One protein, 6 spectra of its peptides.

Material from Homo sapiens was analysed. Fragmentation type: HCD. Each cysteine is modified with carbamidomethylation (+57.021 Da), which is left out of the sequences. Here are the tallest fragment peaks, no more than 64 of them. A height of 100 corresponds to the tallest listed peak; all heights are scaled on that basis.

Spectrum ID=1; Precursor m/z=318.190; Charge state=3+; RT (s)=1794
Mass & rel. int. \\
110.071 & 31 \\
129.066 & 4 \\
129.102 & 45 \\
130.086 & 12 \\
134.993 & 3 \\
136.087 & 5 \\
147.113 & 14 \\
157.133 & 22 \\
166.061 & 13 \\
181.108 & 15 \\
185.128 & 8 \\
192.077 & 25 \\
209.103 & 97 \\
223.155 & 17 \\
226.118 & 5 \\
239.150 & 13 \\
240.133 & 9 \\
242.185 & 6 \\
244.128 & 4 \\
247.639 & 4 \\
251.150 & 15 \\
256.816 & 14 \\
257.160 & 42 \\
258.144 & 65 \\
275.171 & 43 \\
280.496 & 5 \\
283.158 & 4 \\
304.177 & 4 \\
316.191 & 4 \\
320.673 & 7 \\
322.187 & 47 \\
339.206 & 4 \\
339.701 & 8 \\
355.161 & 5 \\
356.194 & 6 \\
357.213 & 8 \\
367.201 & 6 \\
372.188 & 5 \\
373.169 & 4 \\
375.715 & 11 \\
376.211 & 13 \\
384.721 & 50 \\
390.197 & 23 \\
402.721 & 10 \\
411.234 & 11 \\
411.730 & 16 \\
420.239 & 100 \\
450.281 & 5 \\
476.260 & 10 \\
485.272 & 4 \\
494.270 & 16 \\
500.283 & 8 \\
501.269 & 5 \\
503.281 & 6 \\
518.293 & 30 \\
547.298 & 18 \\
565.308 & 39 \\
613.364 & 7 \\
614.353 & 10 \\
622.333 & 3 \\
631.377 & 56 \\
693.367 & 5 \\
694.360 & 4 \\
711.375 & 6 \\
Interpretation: LAHIKDQK
Assignment confidence: 99%
Annotated peaks: [(420.239, "y7(2+)"), (209.103, "internal AH"), (258.144, "y2-NH3"), (631.377, "y5"), (384.721, "y6(2+)"), (322.187, "b3"), (129.102, "y1-H2O"), (275.171, "y2"), (257.160, "y2-H2O"), (110.071, "Imm-H"), (518.293, "y4"), (390.197, "y3"), (157.133, "a2"), (223.155, "internal HI-CO"), (411.730, "y7-NH3(2+)"), (494.270, "internal HIKD"), (181.108, "internal AH-CO"), (251.150, "internal HI"), (147.113, "y1"), (256.816, "y6(3+)"), (376.211, "y6-NH3(2+)"), (130.086, "y1-NH3"), (411.234, "y7-H2O(2+)"), (375.715, "y6-H2O(2+)"), (614.353, "y5-NH3"), (357.213, "internal IKD"), (339.701, "b6(2+)"), (500.283, "y4-H2O"), (185.128, "b2"), (613.364, "y5-H2O"), (242.185, "internal IK"), (501.269, "y4-NH3"), (280.496, "y7(3+)"), (450.281, "internal AHIK"), (372.188, "y3-H2O"), (304.177, "b3-H2O"), (244.128, "internal KD"), (316.191, "y5(2+)"), (485.272, "internal IKDQ"), (373.169, "y3-NH3")]

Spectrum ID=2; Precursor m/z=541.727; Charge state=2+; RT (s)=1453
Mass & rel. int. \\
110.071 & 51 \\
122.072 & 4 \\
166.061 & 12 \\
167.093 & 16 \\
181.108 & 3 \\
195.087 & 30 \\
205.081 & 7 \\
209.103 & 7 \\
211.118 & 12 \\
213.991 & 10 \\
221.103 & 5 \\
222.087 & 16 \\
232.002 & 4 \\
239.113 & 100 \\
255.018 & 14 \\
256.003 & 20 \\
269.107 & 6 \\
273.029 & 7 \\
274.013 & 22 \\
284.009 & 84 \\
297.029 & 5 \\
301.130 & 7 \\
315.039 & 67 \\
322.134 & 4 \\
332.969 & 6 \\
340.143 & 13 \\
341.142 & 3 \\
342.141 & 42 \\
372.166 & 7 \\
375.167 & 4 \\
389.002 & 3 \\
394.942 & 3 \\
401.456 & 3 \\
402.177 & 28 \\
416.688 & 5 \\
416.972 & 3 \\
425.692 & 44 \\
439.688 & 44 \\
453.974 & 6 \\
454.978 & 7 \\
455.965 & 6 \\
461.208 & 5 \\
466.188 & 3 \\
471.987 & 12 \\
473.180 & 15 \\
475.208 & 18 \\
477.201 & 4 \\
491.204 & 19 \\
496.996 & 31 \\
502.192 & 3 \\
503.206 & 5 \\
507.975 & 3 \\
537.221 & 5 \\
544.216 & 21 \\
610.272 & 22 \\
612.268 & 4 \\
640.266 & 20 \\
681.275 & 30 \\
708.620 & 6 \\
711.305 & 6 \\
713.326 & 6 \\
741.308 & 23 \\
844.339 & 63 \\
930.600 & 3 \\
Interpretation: THYHAMHAD
Assignment confidence: 99%
Annotated peaks: [(239.113, "b2"), (844.339, "y7"), (110.071, "Imm-H"), (439.688, "b7(2+)"), (342.141, "y3"), (681.275, "y6"), (402.177, "b3"), (741.308, "b6"), (610.272, "b5"), (544.216, "y5"), (491.204, "y8(2+)"), (475.208, "b8(2+)"), (473.180, "y4"), (340.143, "internal HAM"), (211.118, "a2"), (205.081, "y2"), (372.166, "internal YHA"), (209.103, "internal HA"), (301.130, "internal HY"), (269.107, "internal MH"), (221.103, "b2-H2O"), (503.206, "internal YHAM"), (477.201, "internal HAMH"), (341.142, "y6(2+)"), (181.108, "internal HA-CO")]

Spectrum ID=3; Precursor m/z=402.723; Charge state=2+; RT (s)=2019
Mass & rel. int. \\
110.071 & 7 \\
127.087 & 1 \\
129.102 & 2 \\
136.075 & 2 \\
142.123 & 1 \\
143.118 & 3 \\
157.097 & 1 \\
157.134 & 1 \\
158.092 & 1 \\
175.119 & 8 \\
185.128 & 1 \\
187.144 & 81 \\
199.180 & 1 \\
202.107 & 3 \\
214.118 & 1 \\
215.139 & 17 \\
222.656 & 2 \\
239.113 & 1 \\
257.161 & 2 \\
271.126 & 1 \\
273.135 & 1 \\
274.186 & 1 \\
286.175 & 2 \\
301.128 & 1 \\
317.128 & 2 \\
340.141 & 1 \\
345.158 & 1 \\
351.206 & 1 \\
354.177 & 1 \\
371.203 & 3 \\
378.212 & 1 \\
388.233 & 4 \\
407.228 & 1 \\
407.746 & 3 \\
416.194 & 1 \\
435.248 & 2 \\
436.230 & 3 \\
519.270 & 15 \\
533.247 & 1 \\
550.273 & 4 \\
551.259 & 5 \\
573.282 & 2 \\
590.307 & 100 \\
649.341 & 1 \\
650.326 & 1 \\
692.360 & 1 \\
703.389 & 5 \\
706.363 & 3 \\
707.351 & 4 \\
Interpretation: TLAMNVR
Assignment confidence: 99%
Annotated peaks: [(590.307, "y5"), (187.144, "a2"), (215.139, "b2"), (519.270, "y4"), (175.119, "y1"), (703.389, "y6"), (388.233, "y3"), (371.203, "y3-NH3"), (317.128, "internal AMN"), (286.175, "b3"), (573.282, "y5-NH3"), (257.161, "y2-NH3"), (185.128, "internal LA"), (158.092, "y1-NH3"), (214.118, "internal NV"), (157.134, "internal LA-CO"), (274.186, "y2"), (345.158, "internal MNV"), (416.194, "internal AMNV")]

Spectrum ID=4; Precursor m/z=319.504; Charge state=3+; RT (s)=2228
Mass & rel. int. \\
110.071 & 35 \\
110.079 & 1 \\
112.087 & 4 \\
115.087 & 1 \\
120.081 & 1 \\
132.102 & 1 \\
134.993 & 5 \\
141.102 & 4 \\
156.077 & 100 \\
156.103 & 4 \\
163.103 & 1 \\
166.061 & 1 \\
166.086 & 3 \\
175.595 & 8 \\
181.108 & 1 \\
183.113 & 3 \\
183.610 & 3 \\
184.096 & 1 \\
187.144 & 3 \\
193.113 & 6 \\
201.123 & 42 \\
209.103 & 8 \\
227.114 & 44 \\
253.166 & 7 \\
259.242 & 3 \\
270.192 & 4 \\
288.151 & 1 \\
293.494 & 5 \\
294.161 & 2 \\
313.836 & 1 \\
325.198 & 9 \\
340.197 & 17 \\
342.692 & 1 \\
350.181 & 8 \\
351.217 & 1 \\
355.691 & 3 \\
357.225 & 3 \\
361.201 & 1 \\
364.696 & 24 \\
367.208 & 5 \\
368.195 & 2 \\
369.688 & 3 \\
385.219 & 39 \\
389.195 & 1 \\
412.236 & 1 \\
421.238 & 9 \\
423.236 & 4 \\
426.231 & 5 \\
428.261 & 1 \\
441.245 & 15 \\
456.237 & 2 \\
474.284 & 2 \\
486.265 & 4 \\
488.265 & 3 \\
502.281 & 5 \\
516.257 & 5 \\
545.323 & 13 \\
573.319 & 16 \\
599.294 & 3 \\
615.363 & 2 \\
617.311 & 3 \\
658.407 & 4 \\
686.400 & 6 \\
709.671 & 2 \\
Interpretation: DLRMTLAH
Assignment confidence: 99%
Annotated peaks: [(156.077, "y1"), (227.114, "y2"), (201.123, "a2"), (385.219, "b3"), (110.071, "Imm-H"), (364.696, "y6(2+)"), (340.197, "y3"), (441.245, "y4"), (421.238, "y7(2+)"), (209.103, "y2-H2O"), (193.113, "b3(2+)"), (516.257, "b4"), (502.281, "internal LRMT"), (367.208, "b3-H2O"), (112.087, "Imm-R-NH3"), (270.192, "internal LR"), (423.236, "y4-H2O"), (355.691, "y6-H2O(2+)"), (357.225, "a3"), (617.311, "b5"), (488.265, "a4"), (599.294, "b5-H2O"), (368.195, "b3-NH3"), (389.195, "internal RMT"), (412.236, "y7-H2O(2+)")]

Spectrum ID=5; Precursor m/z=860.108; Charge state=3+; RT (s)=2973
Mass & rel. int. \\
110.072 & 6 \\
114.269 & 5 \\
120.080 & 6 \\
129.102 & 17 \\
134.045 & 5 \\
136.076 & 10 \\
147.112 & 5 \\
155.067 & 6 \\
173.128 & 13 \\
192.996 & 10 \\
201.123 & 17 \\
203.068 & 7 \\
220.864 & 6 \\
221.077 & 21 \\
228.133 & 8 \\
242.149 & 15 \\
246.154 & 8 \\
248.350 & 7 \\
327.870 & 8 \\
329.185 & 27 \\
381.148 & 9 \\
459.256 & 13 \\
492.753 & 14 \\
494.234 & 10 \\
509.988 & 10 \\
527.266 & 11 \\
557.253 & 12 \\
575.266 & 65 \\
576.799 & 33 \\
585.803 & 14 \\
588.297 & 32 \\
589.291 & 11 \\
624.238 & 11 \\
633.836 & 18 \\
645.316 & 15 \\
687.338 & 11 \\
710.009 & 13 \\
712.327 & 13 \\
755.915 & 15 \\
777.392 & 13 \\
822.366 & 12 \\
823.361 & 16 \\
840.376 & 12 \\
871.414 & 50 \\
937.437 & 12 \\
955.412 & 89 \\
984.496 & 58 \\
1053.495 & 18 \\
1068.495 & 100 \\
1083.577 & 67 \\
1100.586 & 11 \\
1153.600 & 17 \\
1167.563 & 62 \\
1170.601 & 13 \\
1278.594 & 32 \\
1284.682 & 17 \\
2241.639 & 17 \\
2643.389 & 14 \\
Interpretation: KTSAAEGPELVSLQVLDQHPVGTSD
Assignment confidence: 99%
Annotated peaks: [(1068.495, "y10"), (955.412, "y9"), (1083.577, "b11"), (575.266, "y6"), (1167.563, "y11"), (984.496, "b10"), (871.414, "b9"), (576.799, "b12-H2O(2+)"), (588.297, "b6"), (1278.594, "y12-NH3"), (221.077, "y2"), (633.836, "b13-NH3(2+)"), (201.123, "internal SL"), (823.361, "y8-NH3"), (755.915, "b15(2+)"), (645.316, "b7"), (242.149, "internal LQ"), (492.753, "b10(2+)"), (585.803, "b12(2+)"), (1170.601, "b12"), (173.128, "internal SL-CO"), (459.256, "b5"), (712.327, "y7"), (822.366, "y8-H2O"), (557.253, "y6-H2O"), (840.376, "y8"), (1100.586, "b21(2+)"), (494.234, "internal LDQH"), (228.133, "internal QV"), (203.068, "y2-H2O"), (110.072, "Imm-H"), (134.045, "y1")]

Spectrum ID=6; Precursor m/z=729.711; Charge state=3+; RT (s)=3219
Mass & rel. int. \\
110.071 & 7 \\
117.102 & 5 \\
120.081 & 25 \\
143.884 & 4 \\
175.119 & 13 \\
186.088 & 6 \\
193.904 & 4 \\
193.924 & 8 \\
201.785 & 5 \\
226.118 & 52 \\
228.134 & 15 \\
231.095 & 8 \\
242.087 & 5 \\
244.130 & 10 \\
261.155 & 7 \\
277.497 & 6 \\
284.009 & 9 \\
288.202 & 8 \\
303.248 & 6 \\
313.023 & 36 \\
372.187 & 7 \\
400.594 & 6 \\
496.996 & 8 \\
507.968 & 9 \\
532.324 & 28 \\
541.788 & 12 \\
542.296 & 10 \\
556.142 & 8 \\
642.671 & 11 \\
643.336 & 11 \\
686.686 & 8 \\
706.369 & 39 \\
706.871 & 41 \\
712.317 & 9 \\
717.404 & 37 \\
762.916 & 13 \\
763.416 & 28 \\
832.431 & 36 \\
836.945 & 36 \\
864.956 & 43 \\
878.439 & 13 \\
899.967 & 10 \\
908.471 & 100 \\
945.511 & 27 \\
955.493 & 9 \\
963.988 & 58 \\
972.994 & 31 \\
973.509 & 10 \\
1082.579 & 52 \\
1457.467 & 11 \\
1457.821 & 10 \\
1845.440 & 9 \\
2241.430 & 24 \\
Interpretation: GSVQSGFLTEVHLDGQPFLR
Assignment confidence: 99%
Annotated peaks: [(908.471, "y16(2+)"), (963.988, "y17-NH3(2+)"), (1082.579, "y9"), (226.118, "b3-H2O"), (864.956, "y15(2+)"), (706.871, "y12(2+) M+1"), (706.369, "y12(2+)"), (717.404, "y6"), (832.431, "y7"), (532.324, "y4"), (945.511, "y8"), (120.081, "Imm-F"), (228.134, "internal VQ"), (175.119, "y1"), (762.916, "y13(2+)"), (541.788, "y9(2+)"), (899.967, "y16-NH3(2+)"), (244.130, "b3"), (231.095, "internal TE"), (288.202, "y2"), (110.071, "Imm-H"), (372.187, "b4"), (186.088, "internal GQ")]

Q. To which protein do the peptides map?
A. MHC class I polypeptide-related sequence A (MICA, Q29983).

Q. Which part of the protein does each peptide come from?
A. GSVQSGFLTEVHLDGQPFLR (39-58), DLRMTLAH (95-102), LAHIKDQK (100-107), TLAMNVR (160-166), THYHAMHAD (178-186), KTSAAEGPELVSLQVLDQHPVGTSD (334-358).

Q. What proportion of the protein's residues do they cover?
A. 74/383 residues (19%).